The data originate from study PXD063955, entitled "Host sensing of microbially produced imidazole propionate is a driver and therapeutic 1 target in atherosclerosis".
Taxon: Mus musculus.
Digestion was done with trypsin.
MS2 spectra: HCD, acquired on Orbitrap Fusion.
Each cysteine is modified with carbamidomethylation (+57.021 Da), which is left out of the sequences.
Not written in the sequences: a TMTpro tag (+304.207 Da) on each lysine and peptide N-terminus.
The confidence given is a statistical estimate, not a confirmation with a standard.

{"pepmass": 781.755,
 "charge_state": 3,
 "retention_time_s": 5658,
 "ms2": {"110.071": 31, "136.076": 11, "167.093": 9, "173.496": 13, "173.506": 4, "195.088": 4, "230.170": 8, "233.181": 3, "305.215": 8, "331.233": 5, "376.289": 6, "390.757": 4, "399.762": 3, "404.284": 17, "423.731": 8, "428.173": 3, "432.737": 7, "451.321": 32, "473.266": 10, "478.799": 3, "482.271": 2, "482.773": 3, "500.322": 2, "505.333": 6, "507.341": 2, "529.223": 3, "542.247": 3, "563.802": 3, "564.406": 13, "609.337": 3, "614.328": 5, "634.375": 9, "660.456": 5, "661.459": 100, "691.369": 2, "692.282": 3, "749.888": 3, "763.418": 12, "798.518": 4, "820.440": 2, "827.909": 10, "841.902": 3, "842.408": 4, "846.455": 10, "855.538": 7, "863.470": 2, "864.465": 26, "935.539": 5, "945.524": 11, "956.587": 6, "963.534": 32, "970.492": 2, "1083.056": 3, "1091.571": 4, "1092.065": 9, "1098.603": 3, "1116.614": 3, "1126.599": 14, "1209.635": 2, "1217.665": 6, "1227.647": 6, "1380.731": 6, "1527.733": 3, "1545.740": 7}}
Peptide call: VTEETVYTCTGHPLK
P(correct): 99%
Competing matches: none
Modified residues: only the fixed ones; Intensity explained: 77%; Backbone bonds with an ion: 14 of 14; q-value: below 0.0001
Fragment annotation:
* 110.07 = immonium H
* 136.08 = immonium Y
* 167.09 = int(GH-CO)
* 195.09 = int(GH)
* 305.22 = whole tag
* 331.23 = y3^2
* 376.29 = a1
* 399.76 = y4^2
* 404.28 = b1
* 451.32 = y1
* 478.80 = y6^2
* 505.33 = b2
* 564.41 = y2
* 609.34 = y8^2
* 634.38 = b3
* 661.46 = y3
* 763.42 = b4
* 798.52 = y4
* 841.90 = b12^2
* 842.41 = b12^2 isotope
* 846.46 = b5-H2O
* 855.54 = y5
* 864.47 = b5
* 935.54 = a6
* 945.52 = b6-H2O
* 956.59 = y6
* 963.53 = b6
* 970.49 = y14^2
* 1098.60 = y7-H2O
* 1116.61 = y7
* 1126.60 = b7
* 1209.64 = b8-H2O
* 1217.67 = y8
* 1227.65 = b8
* 1380.73 = y9
* 1527.73 = b11-H2O
* 1545.74 = b11